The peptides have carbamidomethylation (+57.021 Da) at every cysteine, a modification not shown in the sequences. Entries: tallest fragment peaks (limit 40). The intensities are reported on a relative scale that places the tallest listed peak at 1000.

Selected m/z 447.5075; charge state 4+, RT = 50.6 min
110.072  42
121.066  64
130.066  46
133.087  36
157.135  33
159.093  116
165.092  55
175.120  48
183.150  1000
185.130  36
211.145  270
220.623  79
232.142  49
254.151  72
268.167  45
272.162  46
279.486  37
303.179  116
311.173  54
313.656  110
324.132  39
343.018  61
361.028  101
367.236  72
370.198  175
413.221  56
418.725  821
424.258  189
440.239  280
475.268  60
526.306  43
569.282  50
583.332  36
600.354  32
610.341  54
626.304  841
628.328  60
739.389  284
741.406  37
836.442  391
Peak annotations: 175.120 -> y1 | 232.142 -> y2 | 303.179 -> y3 | 440.239 -> y4 | 220.623 -> y4(2+) | 569.282 -> y5 | 626.304 -> y6 | 313.656 -> y6(2+) | 739.389 -> y7 | 370.198 -> y7(2+) | 836.442 -> y8 | 418.725 -> y8(2+) | 279.486 -> y8(3+) | 475.268 -> y9(2+) | 610.341 -> b6-18 | 157.135 -> internal-LA-28 | 183.150 -> internal-LP-28 | 185.130 -> internal-LA | 211.145 -> internal-LP | 254.151 -> internal-SLA-18 | 268.167 -> internal-GLP | 272.162 -> internal-SLA | 324.132 -> internal-GEH | 110.072 -> imm(H) | 159.093 -> imm(W)
Match: WSLALGLPLPLGEHAGR [99%]
Mods: none
Monoisotopic mass: 1785.9890 Da
Mass error: +6.7 ppm
Matched intensity: 84%
Bonds covered: 9 of 16
Taxon: Homo sapiens
Order not fixed by the main ion series: W1-P8

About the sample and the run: This sample is of Homo sapiens origin. Proteins were cut into peptides with trypsin. Peptide fragmentation: HCD.